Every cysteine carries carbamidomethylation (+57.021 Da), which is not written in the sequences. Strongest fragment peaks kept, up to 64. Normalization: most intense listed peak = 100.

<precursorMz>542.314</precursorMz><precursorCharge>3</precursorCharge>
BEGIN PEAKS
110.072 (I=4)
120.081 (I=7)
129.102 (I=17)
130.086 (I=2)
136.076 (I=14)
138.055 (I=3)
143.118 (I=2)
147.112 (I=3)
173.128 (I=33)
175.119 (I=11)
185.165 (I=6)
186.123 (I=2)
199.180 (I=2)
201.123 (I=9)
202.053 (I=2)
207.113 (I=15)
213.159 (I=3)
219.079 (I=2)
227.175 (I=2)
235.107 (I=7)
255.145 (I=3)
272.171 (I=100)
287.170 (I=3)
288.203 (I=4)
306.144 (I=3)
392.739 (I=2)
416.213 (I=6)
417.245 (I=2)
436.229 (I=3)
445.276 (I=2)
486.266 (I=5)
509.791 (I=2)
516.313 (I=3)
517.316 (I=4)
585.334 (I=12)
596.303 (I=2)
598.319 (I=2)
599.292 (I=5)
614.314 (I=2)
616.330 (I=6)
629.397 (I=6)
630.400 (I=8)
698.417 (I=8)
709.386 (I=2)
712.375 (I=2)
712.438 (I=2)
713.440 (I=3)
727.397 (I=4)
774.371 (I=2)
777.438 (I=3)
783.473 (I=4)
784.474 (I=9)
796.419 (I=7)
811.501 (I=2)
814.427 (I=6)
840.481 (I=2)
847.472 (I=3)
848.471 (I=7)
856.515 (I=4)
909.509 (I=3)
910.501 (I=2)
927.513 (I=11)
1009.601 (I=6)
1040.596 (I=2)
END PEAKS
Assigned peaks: y1 at 175.119; y2 at 272.171; y4 at 486.266; y5 at 585.334; y6 at 698.417; y7 at 811.501; y9 at 1009.601; b2 at 201.123; b6 at 616.330; b8 at 814.427; b9 at 927.513; b10 at 1040.596; y2-NH3 at 255.145; b6-H2O at 598.319; b8-H2O at 796.419; b9-H2O at 909.509; a2 at 173.128; internal IV-CO at 185.165; internal GK at 186.123; internal II-CO at 199.180; internal IV at 213.159; internal II at 227.175; internal TGK at 287.170; internal TGKE at 416.213
Putative IDs:
1. SITGKEPTIIVVDPR | confident
Mods: none; Monoisotopic mass: 1623.9196 Da; Share of listed intensity explained: 59%; Cleavages seen: 8 of 14; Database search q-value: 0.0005

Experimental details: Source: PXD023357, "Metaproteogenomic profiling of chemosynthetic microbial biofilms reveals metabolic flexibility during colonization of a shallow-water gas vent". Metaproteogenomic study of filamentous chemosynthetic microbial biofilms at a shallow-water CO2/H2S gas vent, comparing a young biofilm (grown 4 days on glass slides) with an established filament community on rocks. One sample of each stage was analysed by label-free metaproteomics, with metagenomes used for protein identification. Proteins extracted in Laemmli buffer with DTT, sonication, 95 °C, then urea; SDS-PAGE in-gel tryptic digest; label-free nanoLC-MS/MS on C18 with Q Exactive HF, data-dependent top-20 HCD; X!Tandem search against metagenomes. Conditions of this sample: organism: microbial mat metagenome (Epsilon- and Gammaproteobacteria); material: filamentous microbial biofilm; setting: shallow-water marine gas vent, about 3 m depth; extract: total protein, Laemmli buffer and urea, in-gel trypsin digest; method: label-free nanoLC-MS/MS, C18, Q Exactive HF, data-dependent acquisition. Protease used: trypsin.